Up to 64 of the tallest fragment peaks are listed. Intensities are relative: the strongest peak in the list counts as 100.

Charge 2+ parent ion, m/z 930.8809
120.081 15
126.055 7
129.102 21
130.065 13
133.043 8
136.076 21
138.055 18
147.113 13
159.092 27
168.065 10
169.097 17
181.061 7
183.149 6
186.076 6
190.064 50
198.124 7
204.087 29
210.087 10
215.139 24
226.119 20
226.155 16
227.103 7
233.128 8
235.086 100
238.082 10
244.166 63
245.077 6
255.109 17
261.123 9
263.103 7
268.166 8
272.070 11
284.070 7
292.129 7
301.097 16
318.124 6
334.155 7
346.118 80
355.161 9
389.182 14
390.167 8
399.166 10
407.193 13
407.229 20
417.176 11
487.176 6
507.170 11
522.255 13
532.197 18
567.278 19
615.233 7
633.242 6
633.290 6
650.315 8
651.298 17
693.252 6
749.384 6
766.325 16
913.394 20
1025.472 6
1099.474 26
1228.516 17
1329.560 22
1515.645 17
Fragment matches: 147.11 y1 +K, 244.17 y2 +P, 407.23 y3 +Y, 522.26 y4 +D, 651.30 y5 +E, 766.33 y6 +D, 913.39 y7 +F, 1099.47 y8 +W, 1228.52 y9 +E, 1329.56 y10 +T, 1515.65 y11 +W, 346.12 b2 +[Carbamidomethyl]-C[Carbamidomethyl]Q, 532.20 b3 +W, 633.24 b4 +T, 129.10 y1-H2O, 226.16 y2-H2O, 633.29 y5-H2O, 615.23 b4-H2O, 190.06 a1, 318.12 a2, 233.13 YP-CO internal, 245.08 DE internal, 261.12 YP internal, 263.10 FD internal, 334.16 WF internal, 399.17 WTE-H2O internal, 417.18 WTE internal, 507.17 FDED internal, 120.08 F immonium, 133.04 C(cam) immonium, 136.08 Y immonium, 159.09 W immonium
Match: [Carbamidomethyl]-C[Carbamidomethyl]QWTEWFDEDYPK (75%)
Precursor neutral mass: 1859.747 Da

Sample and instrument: The sample was prepared from Homo sapiens. Sample details: material: sputum. Proteolysis: trypsin. Which instrument? Q Exactive HF.